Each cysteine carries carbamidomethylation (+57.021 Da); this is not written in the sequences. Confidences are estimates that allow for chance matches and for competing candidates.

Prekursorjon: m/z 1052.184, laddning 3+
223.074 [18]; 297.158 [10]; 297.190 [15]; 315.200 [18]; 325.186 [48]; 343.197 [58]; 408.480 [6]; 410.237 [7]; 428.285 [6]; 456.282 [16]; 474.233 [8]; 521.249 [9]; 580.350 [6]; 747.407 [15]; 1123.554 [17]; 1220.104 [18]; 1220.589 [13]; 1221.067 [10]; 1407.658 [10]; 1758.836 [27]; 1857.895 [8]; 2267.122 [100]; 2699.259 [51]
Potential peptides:
1) IGTAIMEGDPAAGIVAFCEKGGFDLIAMGSR, fairly confident, 90%
Cleavages seen: 8 of 30
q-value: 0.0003
Protein match: Putative UspA domain protein (NVIE_006640, A0A060HDV8)
Taxon: Nitrososphaera viennensis
Residues whose order the peaks leave open: I1-A4, M6-E7, G8-D9, P10-I14, A16-K20, G21-I26, A27-R31
Assigned peaks: {"internal PAAG": 297.158, "a4": 315.200, "b4-H2O": 325.186, "b4": 343.197, "internal PAAGI": 410.237, "a5": 428.285, "b5": 456.282, "y5": 521.249, "y11": 1123.554, "y24++": 1220.104, "y16": 1758.836, "y17": 1857.895, "y22": 2267.122, "y26": 2699.259}

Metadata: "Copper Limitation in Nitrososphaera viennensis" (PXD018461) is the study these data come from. The analysed material came from Nitrososphaera viennensis EN76. Experimental condition: strain: EN76; material: cells; treatment: copper limitation (TETA chelator); time: 13 days; extract: TRIzol protein extract. Proteins were cut into peptides with trypsin. Instrument of acquisition: Q Exactive Plus. Multiply charged fragments may be listed at their singly charged m/z, since the data were charge-deconvoluted.